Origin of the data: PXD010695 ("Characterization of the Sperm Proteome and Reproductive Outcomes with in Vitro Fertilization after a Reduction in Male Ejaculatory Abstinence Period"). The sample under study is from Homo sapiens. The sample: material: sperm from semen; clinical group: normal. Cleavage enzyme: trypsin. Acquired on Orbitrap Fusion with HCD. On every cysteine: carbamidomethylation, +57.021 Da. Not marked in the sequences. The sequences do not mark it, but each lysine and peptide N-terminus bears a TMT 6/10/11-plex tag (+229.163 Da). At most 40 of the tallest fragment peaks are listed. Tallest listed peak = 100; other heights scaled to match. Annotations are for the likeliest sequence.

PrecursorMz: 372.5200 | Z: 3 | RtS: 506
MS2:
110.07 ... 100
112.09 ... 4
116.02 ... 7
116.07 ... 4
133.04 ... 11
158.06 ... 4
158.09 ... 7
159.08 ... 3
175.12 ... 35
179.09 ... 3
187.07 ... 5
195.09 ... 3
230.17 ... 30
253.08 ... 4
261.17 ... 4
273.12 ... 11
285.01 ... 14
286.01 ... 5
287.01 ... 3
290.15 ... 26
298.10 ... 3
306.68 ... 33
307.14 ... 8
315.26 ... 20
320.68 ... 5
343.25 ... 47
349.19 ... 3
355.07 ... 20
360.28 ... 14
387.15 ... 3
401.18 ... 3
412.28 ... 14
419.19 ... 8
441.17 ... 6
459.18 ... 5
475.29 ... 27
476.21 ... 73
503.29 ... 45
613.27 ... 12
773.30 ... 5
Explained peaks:
- imm H, 110.07
- y(4), 476.21
- b(1), 343.25
- b(2), 503.29
- y(1), 175.12
- intact tag, 230.17
- a(2), 475.29
- y(2), 290.15
- a(1), 315.26
- y(5), 613.27
- y(2)-NH3, 273.12
- imm C(cam), 133.04
- y(5)²⁺, 307.14
- y(3), 419.19
- y(1)-NH3, 158.09
- y(4)-NH3, 459.18
- b(3)²⁺, 320.68
- y(6), 773.30
- internal GE, 187.07
- imm R-NH3, 112.09
- internal GE-CO, 159.08
- b(4)²⁺, 349.19
- y(6)²⁺, 387.15
- internal CH, 298.10
- y(3)-H2O, 401.18
- internal HG, 195.09
Proposed peptide: LCHGEDR
Conf.: 0.99
Not ruled out: none
Mods: only the fixed ones | Calculated monoisotopic mass: 1114.5392 Da | Error: -0.9 ppm | Share of listed intensity explained: 79% | Protein match: Sperm-associated microtubule inner protein 10 (SPMIP10, Q6ZNM6) | Protein positions: 89-95 | Species: Homo sapiens